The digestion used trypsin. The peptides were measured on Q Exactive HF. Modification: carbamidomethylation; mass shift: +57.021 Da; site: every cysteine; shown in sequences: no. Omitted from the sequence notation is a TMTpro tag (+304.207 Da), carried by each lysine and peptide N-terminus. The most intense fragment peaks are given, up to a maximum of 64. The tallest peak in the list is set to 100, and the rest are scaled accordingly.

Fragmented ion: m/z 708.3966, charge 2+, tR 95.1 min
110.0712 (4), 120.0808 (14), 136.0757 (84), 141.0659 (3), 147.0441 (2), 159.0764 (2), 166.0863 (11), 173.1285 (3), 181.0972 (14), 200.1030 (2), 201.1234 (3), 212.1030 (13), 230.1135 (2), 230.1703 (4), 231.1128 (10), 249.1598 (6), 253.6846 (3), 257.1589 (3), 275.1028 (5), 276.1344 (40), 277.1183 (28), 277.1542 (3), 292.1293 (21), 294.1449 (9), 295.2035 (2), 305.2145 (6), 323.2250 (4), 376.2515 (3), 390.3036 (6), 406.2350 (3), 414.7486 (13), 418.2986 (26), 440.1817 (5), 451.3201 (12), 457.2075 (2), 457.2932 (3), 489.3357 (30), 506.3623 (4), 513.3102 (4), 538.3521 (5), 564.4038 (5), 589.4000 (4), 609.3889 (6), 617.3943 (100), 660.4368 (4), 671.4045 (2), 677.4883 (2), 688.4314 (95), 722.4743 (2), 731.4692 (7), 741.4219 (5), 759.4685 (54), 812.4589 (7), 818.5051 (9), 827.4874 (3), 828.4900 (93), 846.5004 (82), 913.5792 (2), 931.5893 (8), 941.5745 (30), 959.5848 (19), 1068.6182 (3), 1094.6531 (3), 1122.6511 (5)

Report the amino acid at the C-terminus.
Phenylalanine, i.e. F.

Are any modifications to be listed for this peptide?
Negative.

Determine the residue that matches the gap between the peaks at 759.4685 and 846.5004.
The interval measures 87.0319 and matches serine (S), residue mass 87.0320.

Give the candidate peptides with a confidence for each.
LAQAASLYQF
Reliability: 99%
Close rivals: nothing close

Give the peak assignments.
* 166.0863 = y1
* 294.1449 = y2
* 457.2075 = y3
* 418.2986 = b1
* 489.3357 = b2
* 617.3943 = b3
* 688.4314 = b4
* 759.4685 = b5
* 846.5004 = b6
* 959.5848 = b7
* 1122.6511 = b8
* 276.1344 = y2-18
* 277.1183 = y2-17
* 440.1817 = y3-17
* 671.4045 = b4-17
* 828.4900 = b6-18
* 941.5745 = b7-18
* 390.3036 = a1
* 589.4000 = a3
* 660.4368 = a4
* 731.4692 = a5
* 818.5051 = a6
* 931.5893 = a7
* 1094.6531 = a8
* 141.0659 = int(AS-18)
* 159.0764 = int(AS)
* 173.1285 = int(SL-28)
* 200.1030 = int(AQ)
* 201.1234 = int(SL)
* 212.1030 = int(AAS-18)
* 230.1135 = int(AAS)
* 249.1598 = int(LY-28)
* 277.1542 = int(LY)
* 292.1293 = int(YQ)
* 120.0808 = imm F
* 136.0757 = imm Y
* 305.2145 = intact tag

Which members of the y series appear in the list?
y1, y2 and y3.